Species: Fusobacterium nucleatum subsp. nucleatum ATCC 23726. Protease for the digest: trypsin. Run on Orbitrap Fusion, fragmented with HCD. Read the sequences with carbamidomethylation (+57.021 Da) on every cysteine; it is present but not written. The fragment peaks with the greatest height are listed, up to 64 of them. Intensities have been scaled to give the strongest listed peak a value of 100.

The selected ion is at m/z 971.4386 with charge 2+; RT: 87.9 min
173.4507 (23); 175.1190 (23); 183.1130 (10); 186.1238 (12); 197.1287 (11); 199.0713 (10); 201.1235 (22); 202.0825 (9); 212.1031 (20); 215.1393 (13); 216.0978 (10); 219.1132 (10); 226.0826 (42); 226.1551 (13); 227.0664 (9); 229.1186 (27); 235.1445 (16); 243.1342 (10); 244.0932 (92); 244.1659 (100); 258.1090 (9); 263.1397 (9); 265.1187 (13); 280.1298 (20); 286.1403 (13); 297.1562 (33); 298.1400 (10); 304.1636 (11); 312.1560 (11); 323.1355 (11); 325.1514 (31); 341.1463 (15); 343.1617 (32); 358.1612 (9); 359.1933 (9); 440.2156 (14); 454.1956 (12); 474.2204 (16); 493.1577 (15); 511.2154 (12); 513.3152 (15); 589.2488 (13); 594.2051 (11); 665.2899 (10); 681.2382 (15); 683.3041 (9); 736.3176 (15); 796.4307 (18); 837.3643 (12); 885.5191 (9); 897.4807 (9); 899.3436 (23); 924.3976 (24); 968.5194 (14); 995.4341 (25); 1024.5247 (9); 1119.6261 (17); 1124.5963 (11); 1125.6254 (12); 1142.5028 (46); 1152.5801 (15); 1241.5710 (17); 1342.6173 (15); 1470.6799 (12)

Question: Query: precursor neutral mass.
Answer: 1940.863 Da, which is the difference m/z − 1.00728 multiplied by 2.

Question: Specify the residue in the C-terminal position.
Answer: Residue: lysine (K).

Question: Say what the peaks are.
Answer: 244.1659 = y2, 244.0932 = b2, 1142.5028 = y10, 226.0826 = b2-18, 343.1617 = b3, 325.1514 = b3-18, 229.1186 = int VE, 995.4341 = y9, 924.3976 = y8, 201.1235 = int TV, 1241.5710 = y11, 474.2204 = y4, 493.1577 = int FDDD, 736.3176 = y6, 1342.6173 = y12, 589.2488 = y5, 226.1551 = y2-18, 286.1403 = int VEG, 1470.6799 = y14, 454.1956 = b4-18, 837.3643 = y7, 511.2154 = b5-18, 183.1130 = int TV-18, 216.0978 = a2, 219.1132 = int FA, 227.0664 = b2-17, 258.1090 = int EGA, 359.1933 = y3, 683.3041 = b7-18

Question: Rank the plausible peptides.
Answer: ENVEGATVFASTFDDDPK
Reliability: 99%

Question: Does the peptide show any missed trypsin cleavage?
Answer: Missed sites: 0.

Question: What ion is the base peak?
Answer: m/z 244.1659 is identified as y2, representing the last 2 residues (PK), charge 1+.

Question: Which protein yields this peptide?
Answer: Transcription termination factor Rho (rho, Q8RG42), residues 210 to 227.